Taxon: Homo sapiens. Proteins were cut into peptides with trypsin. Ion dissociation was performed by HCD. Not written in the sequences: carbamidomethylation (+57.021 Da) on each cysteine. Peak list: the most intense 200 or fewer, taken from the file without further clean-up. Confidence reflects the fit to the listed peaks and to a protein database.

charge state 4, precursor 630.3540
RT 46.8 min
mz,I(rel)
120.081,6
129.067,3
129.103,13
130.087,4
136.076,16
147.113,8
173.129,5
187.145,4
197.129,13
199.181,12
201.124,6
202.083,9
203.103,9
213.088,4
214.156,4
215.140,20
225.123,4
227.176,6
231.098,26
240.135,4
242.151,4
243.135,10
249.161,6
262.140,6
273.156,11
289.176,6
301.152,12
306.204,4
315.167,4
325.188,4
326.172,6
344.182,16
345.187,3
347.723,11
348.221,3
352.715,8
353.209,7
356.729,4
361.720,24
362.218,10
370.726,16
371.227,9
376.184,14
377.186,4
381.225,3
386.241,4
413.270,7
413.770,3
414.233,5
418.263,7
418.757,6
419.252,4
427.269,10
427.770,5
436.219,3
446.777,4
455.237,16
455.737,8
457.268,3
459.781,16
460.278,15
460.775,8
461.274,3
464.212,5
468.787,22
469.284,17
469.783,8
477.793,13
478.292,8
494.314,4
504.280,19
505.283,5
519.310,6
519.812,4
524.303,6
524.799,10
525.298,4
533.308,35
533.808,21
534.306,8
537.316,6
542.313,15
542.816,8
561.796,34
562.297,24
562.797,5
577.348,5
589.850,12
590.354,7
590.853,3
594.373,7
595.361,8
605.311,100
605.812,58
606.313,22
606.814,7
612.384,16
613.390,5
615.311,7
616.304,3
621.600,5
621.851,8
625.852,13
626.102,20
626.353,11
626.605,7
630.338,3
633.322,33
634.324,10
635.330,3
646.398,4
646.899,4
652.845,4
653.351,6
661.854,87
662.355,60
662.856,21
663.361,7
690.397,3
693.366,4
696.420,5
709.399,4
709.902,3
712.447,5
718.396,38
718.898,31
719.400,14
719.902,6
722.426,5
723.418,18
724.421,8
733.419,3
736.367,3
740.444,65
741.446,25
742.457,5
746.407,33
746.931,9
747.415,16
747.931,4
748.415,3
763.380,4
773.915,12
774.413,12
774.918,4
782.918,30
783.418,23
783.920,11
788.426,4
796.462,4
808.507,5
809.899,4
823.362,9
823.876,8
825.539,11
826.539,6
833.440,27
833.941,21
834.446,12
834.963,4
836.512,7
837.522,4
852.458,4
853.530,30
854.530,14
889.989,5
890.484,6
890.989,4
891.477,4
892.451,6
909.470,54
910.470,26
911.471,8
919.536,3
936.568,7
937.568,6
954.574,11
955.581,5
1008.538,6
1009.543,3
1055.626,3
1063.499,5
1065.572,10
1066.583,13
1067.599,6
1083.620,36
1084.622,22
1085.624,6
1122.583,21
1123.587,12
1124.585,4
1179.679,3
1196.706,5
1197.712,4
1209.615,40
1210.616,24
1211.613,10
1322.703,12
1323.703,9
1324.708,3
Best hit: QLRLTQLTEILSGGVYIEKNDK - 0.99
Precursor mass error: +2.6 ppm; Share of listed intensity explained: 85%; Backbone bonds with an ion: 17 of 21; Protein match: Receptor tyrosine-protein kinase erbB-3 (ERBB3, P21860); Protein positions: 133-154; Order not shown by the fragments: Q1-L2, R3-T5
Peaks accounted for: y1-H2O (129.103); y1-NH3 (130.087); imm(Y) (136.076); y1 (147.113); int(LS-CO) (173.129); int(LT-CO) (187.145); int(LT-H2O) (197.129); int(IL-CO) (199.181); int(LS) (201.124); int(SGG) (202.083); int(TE-CO) (203.103); int(TE-H2O) (213.088); a2 (214.156); int(LT) (215.140); b2-NH3 (225.123); int(IL) (227.176); int(TE) (231.098); b2 (242.151); int(EI) (243.135); y2 (262.140); int(SGGV) (301.152); int(LSGG) (315.167); int(LTE-H2O) (326.172); int(LTE) (344.182); int(LTE) M+1 (345.187); b6-H2O(2+) (361.720); b6-H2O(2+) M+1 (362.218); b6(2+) (370.726); b6(2+) M+1 (371.227); y3 (376.184); int(GGVY) (377.186); b3-NH3 (381.225); b7-H2O(2+) (418.263); b7-NH3(2+) (418.757); b7(2+) (427.269); b7(2+) M+1 (427.770); y7(2+) (455.237); y7(2+) M+1 (455.737); int(LTEI) (457.268); b8-H2O(2+) (468.787); b8-H2O(2+) M+1 (469.284); b8-H2O(2+) M+2 (469.783); b8(2+) (477.793); b8(2+) M+1 (478.292); b4-NH3 (494.314); y4 (504.280); y4 M+1 (505.283); b9-H2O(2+) (533.308); b9-H2O(2+) M+1 (533.808); b9-H2O(2+) M+2 (534.306); b9(2+) (542.313); b9(2+) M+1 (542.816); y10(2+) (561.796); y10(2+) M+1 (562.297); y10(2+) M+2 (562.797); b10-H2O(2+) (589.850); b10-H2O(2+) M+1 (590.354); b10-H2O(2+) M+2 (590.853); b5-H2O (594.373); b5-NH3 (595.361); y11(2+) (605.311); y11(2+) M+1 (605.812); y11(2+) M+2 (606.313); y11(2+) M+3 (606.814); b5 (612.384); b5 M+1 (613.390); y5-H2O (615.311); p-H2O(4+) (625.852); p-NH3(4+) (626.102); p-NH3(4+) M+1 (626.353); p-NH3(4+) M+2 (626.605); y5 (633.322); y5 M+1 (634.324); y5 M+2 (635.330); b11-H2O(2+) (646.398); b11-H2O(2+) M+1 (646.899); y12-H2O(2+) (652.845); y12-H2O(2+) M+1 (653.351); y12(2+) (661.854); y12(2+) M+1 (662.355); y12(2+) M+2 (662.856); y12(2+) M+3 (663.361); b12-NH3(2+) (690.397); a6 (712.447); y13(2+) (718.396); y13(2+) M+1 (718.898); y13(2+) M+2 (719.400); y13(2+) M+3 (719.902); b6-NH3 (723.418); b6-NH3 M+1 (724.421); b6 (740.444); b6 M+1 (741.446); y6 (746.407); b14-H2O(2+) (746.931); y6 M+1 (747.415); y6 M+2 (748.415); y14-H2O(2+) (773.915); y14-H2O(2+) M+1 (774.413); y14-H2O(2+) M+2 (774.918); y14(2+) (782.918); y14(2+) M+1 (783.418); y14(2+) M+2 (783.920); b15-H2O(2+) (796.462); y15(2+) (833.440); y15(2+) M+1 (833.941); y15(2+) M+2 (834.446); b7 (853.530); b7 M+1 (854.530); y16(2+) (889.989); y16(2+) M+1 (890.484); y16(2+) M+2 (890.989); y7-NH3 (892.451); y7 (909.470); y7 M+1 (910.470); y7 M+2 (911.471); b8-H2O (936.568); b8-H2O M+1 (937.568); b8 (954.574); b8 M+1 (955.581); y8 (1008.538); y8 M+1 (1009.543); a9 (1055.626); b9-NH3 (1066.583); b9 (1083.620); b9 M+1 (1084.622); b9 M+2 (1085.624); y10 (1122.583); y10 M+1 (1123.587); y10 M+2 (1124.585); b10-NH3 (1179.679); b10 (1196.706); b10 M+1 (1197.712); y11 (1209.615); y11 M+1 (1210.616); y11 M+2 (1211.613); y12 (1322.703); y12 M+1 (1323.703); y12 M+2 (1324.708)